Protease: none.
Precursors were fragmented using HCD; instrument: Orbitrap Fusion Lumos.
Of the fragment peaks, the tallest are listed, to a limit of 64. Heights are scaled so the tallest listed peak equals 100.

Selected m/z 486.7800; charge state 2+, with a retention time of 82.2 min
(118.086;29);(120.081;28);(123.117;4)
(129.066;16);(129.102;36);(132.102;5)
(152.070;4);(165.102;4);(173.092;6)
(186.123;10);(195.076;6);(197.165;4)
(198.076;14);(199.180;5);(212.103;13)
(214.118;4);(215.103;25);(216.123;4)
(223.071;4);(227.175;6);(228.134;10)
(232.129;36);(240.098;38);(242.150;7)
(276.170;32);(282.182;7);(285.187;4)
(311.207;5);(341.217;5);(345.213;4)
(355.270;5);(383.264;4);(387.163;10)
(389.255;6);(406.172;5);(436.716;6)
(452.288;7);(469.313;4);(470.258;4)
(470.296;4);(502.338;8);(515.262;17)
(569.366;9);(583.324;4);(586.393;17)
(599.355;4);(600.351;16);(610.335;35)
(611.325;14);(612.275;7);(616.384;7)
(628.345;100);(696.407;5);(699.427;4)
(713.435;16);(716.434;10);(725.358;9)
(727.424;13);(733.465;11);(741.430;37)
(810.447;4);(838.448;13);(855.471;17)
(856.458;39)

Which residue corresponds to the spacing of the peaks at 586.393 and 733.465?
Between the peaks lies a gap of 147.072, matching phenylalanine (F), for which the residue mass is 147.068.

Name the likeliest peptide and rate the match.
1. [Gln->pyro-Glu]-QQFKILNV (secure)

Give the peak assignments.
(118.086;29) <y1+>;(120.081;28) <imm(F)>;(123.117;4) <n/a>
(129.066;16) <n/a>;(129.102;36) <n/a>;(132.102;5) <n/a>
(152.070;4) <n/a>;(165.102;4) <n/a>;(173.092;6) <n/a>
(186.123;10) <n/a>;(195.076;6) <n/a>;(197.165;4) <n/a>
(198.076;14) <n/a>;(199.180;5) <IL-CO internal>;(212.103;13) <a2+>
(214.118;4) <y2-H2O+>;(215.103;25) <y2-NH3+>;(216.123;4) <n/a>
(223.071;4) <b2-NH3+>;(227.175;6) <IL internal>;(228.134;10) <LN internal>
(232.129;36) <y2+>;(240.098;38) <b2+>;(242.150;7) <n/a>
(276.170;32) <FK internal>;(282.182;7) <n/a>;(285.187;4) <y5-NH3++>
(311.207;5) <n/a>;(341.217;5) <ILN internal>;(345.213;4) <y3+>
(355.270;5) <KIL internal>;(383.264;4) <n/a>;(387.163;10) <b3+>
(389.255;6) <FKI internal>;(406.172;5) <n/a>;(436.716;6) <n/a>
(452.288;7) <n/a>;(469.313;4) <KILN internal>;(470.258;4) <n/a>
(470.296;4) <n/a>;(502.338;8) <FKIL internal>;(515.262;17) <b4+>
(569.366;9) <y5-NH3+>;(583.324;4) <n/a>;(586.393;17) <y5+>
(599.355;4) <n/a>;(600.351;16) <a5+>;(610.335;35) <b5-H2O+>
(611.325;14) <n/a>;(612.275;7) <n/a>;(616.384;7) <n/a>
(628.345;100) <b5+>;(696.407;5) <n/a>;(699.427;4) <n/a>
(713.435;16) <a6+>;(716.434;10) <y6-NH3+>;(725.358;9) <n/a>
(727.424;13) <n/a>;(733.465;11) <y6+>;(741.430;37) <b6+>
(810.447;4) <n/a>;(838.448;13) <b7-NH3+>;(855.471;17) <b7+>
(856.458;39) <n/a>